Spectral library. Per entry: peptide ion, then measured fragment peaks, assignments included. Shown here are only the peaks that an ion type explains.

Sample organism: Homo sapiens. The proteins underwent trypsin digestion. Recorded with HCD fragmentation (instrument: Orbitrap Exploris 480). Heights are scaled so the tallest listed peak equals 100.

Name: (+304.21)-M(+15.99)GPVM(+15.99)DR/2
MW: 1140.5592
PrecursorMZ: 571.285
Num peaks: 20
112.087 11 Imm-R-NH3
157.109 3 y1-H2O
158.093 15 y1-NH3
175.119 100 y1
273.119 9 y2-NH3
290.146 12 y2
305.215 12 whole tag
373.183 4 y3-CH4SO
445.273 20 b2-CH4SO
452.250 6 b1
509.271 14 b2
539.287 32 p-CH4SO 2+
569.304 8 y5-CH4SO
626.326 23 y6-CH4SO
633.303 3 y5
641.394 17 b4-CH4SO
677.398 17 a4
690.325 10 y6
705.393 6 b4
852.434 39 b5
Reliability: 99%

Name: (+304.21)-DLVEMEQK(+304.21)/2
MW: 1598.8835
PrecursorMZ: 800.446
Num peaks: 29
240.098 4 internal EQ-H2O
258.108 6 internal EQ
261.090 3 internal EM
305.215 66 whole tag
342.201 3 internal LVE
389.146 5 internal MEQ
420.241 100 b1
451.320 58 y1
505.331 14 a2
533.325 55 b2
561.368 5 y2-H2O
562.351 17 y2-NH3
579.378 33 y2
604.400 16 a3
632.394 50 b3
690.410 6 y3-H2O
708.421 15 y3
733.438 7 a4
761.437 58 b4
839.461 21 y4
864.476 5 a5
892.477 21 b5
968.507 17 y5
993.522 5 a6
1003.503 3 b6-H2O
1021.519 29 b6
1067.564 5 y6
1149.574 10 b7
1180.647 4 y7
Reliability: 99%

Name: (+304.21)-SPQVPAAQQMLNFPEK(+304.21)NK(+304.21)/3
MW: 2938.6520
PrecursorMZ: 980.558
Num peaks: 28
120.081 9 Imm-F
240.134 11 internal PAA
305.215 43 whole tag
325.188 10 internal PQV
328.163 5 internal AQQ
364.252 12 a1
368.193 24 internal PAAQ
392.247 62 b1
451.321 24 y1
496.252 16 internal PAAQQ
565.363 13 y2
589.364 8 a3
612.384 15 y5 2+
617.357 48 b3
627.290 11 internal PAAQQM
659.402 5 internal PEK(+304.21)
688.432 25 a4
716.426 100 b4
884.514 10 b6
955.555 13 b7
997.665 10 y3
1083.615 7 b8
1104.114 5 y14-NH3 2+
1206.740 6 y5-NH3
1211.674 9 b9
1223.764 28 y5
1370.829 5 y6
1484.876 9 y7
Reliability: 99%

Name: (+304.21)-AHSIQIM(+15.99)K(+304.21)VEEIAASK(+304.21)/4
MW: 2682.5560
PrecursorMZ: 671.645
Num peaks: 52
110.071 57 Imm-H
115.087 6 internal AA-CO
143.082 4 internal AA
173.129 10 internal SI-CO
201.123 7 internal SI
214.155 7 internal IQ-CO
229.118 4 internal VE
242.150 9 internal IQ
257.159 60 b2 2+
259.093 5 internal EE
291.670 65 b3-H2O 2+
300.675 95 b3 2+
305.215 61 whole tag
329.182 4 internal SIQ
348.212 21 b4-H2O 2+
348.257 9 a1
357.217 18 b4 2+
376.252 55 b1
412.241 6 b5-H2O 2+
421.246 100 b5 2+
451.320 61 y1
477.788 17 b6 2+
485.316 11 a2
504.383 5 internal K(+304.21)V-CO
511.974 22 b8 3+
513.311 45 b2
520.340 4 y2-H2O
532.377 6 internal K(+304.21)V
538.352 75 y2
544.997 9 b9 3+
551.306 14 b7 2+
572.348 10 a3
580.344 10 internal M(+15.99)K(+304.21)
582.332 24 b3-H2O
588.011 7 b10 3+
600.343 51 b3
609.389 62 y3
661.422 6 internal K(+304.21)VE
679.418 6 internal M(+15.99)K(+304.21)V
680.427 67 y4
685.431 12 a4
693.429 6 internal IM(+15.99)K(+304.21)
695.417 13 y13 3+
713.427 36 b4
790.464 11 internal K(+304.21)VEE
793.510 18 y5
808.457 5 internal M(+15.99)K(+304.21)VE
841.485 20 b5
922.550 13 y6
954.571 8 b6
1051.596 14 y7
1150.662 5 y8
Reliability: 99%